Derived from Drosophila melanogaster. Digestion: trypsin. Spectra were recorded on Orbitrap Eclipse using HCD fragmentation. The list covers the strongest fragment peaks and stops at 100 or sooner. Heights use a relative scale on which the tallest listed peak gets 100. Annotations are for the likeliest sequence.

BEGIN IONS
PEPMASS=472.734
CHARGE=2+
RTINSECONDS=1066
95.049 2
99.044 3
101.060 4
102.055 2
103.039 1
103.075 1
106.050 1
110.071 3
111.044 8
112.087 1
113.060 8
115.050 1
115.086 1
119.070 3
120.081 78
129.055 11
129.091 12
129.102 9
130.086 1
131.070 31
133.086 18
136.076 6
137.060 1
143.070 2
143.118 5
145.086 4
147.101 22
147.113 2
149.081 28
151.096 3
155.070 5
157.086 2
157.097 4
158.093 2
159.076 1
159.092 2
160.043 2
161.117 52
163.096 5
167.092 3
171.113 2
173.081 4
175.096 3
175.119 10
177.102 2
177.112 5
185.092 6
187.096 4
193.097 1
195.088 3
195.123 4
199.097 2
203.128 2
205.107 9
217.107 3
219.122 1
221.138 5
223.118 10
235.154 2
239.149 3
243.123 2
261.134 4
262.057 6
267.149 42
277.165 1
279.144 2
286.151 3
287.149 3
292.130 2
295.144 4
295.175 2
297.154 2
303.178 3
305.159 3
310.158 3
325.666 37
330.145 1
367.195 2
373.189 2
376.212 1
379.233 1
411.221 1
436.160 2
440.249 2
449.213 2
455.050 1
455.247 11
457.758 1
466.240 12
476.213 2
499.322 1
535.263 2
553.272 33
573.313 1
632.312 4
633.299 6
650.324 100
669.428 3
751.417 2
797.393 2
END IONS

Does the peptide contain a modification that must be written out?
The answer is no.

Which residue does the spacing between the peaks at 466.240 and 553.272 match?
The spacing comes out at 87.032. That corresponds to serine (S), residue mass 87.032.

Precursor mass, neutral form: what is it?
943.453 Da, i.e. (m/z − 1.00728) × 2.

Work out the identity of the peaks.
175.119 → y1
303.178 → y2
466.240 → y3
553.272 → y4
650.324 → y5
325.666 → y5^2+
797.393 → y6
295.144 → b2
158.093 → y1-NH3
286.151 → y2-NH3
449.213 → y3-NH3
535.263 → y4-H2O
632.312 → y5-H2O
633.299 → y5-NH3
267.149 → a2
157.097 → int. PS-CO
185.092 → int. PS
292.130 → int. YQ
476.213 → int. PSYQ
112.087 → immonium R-NH3
120.081 → immonium F
136.076 → immonium Y

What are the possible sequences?
FFPSYQR [0.99]

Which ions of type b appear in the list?
b2.